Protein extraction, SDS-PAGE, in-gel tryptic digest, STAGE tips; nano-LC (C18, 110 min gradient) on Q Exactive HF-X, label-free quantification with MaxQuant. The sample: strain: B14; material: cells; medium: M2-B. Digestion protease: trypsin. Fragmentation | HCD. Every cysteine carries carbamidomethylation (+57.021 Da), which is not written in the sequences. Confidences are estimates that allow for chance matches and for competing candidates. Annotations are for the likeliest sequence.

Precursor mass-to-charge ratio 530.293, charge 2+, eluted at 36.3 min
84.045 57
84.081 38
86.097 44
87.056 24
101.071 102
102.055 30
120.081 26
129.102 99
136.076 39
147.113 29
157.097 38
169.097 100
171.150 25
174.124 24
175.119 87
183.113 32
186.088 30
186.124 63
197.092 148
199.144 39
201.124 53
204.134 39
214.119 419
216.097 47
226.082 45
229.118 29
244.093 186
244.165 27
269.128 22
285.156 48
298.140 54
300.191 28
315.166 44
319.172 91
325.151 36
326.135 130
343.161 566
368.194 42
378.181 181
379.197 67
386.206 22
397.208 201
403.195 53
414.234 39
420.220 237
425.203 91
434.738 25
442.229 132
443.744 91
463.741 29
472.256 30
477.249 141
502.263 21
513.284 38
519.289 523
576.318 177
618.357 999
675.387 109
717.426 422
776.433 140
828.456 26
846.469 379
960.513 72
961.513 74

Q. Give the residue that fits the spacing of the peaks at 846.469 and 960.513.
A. That is a gap of 114.044, so it matches asparagine (N) (residue mass 114.043).

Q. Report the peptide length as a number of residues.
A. The peptide has 10 residues.

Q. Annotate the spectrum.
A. 84.045 -> Imm-E-18, 87.056 -> Imm-N, 102.055 -> Imm-E, 171.150 -> internal VV-28, 175.119 -> y1, 183.113 -> internal VT-18, 186.124 -> a2, 197.092 -> b2-17, 199.144 -> internal VV, 201.124 -> internal VT, 214.119 -> b2, 216.097 -> internal NE-28, 226.082 -> internal NE-18, 229.118 -> internal EV, 244.093 -> internal NE, 300.191 -> internal VVT, 315.166 -> a3, 319.172 -> y3, 325.151 -> b3-18, 326.135 -> b3-17, 343.161 -> b3, 403.195 -> y4-17, 414.234 -> a4, 420.220 -> y4, 425.203 -> b4-17, 442.229 -> b4, 502.263 -> y5-17, 519.289 -> y5, 618.357 -> y6, 717.426 -> y7, 828.456 -> y8-18, 846.469 -> y8, 960.513 -> y9, 961.513 -> y9 iso1

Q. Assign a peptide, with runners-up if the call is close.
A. VNEVVVTGSR (secure)